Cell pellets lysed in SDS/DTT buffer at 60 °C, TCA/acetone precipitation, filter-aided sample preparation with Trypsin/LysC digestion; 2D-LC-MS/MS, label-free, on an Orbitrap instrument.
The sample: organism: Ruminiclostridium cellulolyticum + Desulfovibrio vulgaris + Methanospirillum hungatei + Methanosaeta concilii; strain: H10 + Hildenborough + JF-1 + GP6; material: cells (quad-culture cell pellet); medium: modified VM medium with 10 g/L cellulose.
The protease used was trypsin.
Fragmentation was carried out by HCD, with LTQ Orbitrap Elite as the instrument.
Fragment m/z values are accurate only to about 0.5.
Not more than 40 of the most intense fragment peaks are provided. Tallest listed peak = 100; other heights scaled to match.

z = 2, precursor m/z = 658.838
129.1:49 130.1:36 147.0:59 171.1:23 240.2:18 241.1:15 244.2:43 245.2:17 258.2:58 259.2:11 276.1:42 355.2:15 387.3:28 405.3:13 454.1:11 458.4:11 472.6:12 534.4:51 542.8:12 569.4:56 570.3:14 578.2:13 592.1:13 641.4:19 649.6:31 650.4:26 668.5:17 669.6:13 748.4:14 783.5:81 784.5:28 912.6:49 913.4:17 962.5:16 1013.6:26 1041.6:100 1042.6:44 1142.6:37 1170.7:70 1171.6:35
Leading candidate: VVRVDVDEEEK (prob. 99%)
Chemical formula: C55H93N15O22; Calculated mass: 1315.6620 Da; Explained intensity: 71%; Source protein: Transcription termination/antitermination protein NusA (nusA, B8I6E4); Protein positions: 292-302; Organism: Ruminiclostridium cellulolyticum; Precursor neutral mass: 1315.661 Da; Order not shown by the fragments: V1-R3, V4-D5
Fragment ions:
147.0  y1
276.1  y2
405.3  y3
534.4  y4
748.4  y6
962.5  y8
355.2  b3
569.4  b5
668.5  b6
783.5  b7
912.6  b8
1041.6  b9
1170.7  b10
258.2  y2-H2O
387.3  y3-H2O
171.1  a2
1013.6  a9
649.6  precursor-H2O^2+
570.3  b5 isotope
784.5  b7 isotope
913.4  b8 isotope
1042.6  b9 isotope
1171.6  b10 isotope